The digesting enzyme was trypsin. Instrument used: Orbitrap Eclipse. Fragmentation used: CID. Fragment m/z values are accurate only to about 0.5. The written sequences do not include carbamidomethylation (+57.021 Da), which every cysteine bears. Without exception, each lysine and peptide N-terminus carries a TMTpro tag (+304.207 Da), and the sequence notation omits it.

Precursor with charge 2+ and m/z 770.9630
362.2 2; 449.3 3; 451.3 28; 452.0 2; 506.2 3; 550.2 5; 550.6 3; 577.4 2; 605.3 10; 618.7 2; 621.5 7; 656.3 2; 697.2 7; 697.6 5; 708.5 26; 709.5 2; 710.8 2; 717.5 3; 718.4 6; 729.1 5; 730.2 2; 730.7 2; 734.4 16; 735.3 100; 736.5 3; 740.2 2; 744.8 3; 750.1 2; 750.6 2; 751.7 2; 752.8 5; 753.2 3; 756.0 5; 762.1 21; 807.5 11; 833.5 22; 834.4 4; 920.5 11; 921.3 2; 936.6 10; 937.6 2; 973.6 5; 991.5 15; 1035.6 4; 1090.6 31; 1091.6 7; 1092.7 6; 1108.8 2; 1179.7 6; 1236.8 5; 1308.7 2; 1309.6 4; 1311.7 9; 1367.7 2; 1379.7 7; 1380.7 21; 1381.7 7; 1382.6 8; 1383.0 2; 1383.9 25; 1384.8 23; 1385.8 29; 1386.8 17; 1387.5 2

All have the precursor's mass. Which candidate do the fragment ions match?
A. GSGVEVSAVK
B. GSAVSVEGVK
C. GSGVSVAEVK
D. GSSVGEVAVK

A
Matched b and y ion counts: 18 for A, 9 for B, 13 for C and 10 for D.

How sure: firm
Fragment assignments: y1 at 451.3 | y2 at 550.2 | y3 at 621.5 | y4 at 708.5 | y5 at 807.5 | y6 at 936.6 | y7 at 1035.6 | y9 at 1179.7 | b1 at 362.2 | b2 at 449.3 | b3 at 506.2 | b4 at 605.3 | b5 at 734.4 | b6 at 833.5 | b7 at 920.5 | b8 at 991.5 | b9 at 1090.6 | b8-H2O at 973.6 | a4 at 577.4 | precursor-H2O²⁺ at 762.1 | y4 iso1 at 709.5 | b6 iso1 at 834.4 | b7 iso1 at 921.3 | y6 iso1 at 937.6 | b9 iso1 at 1091.6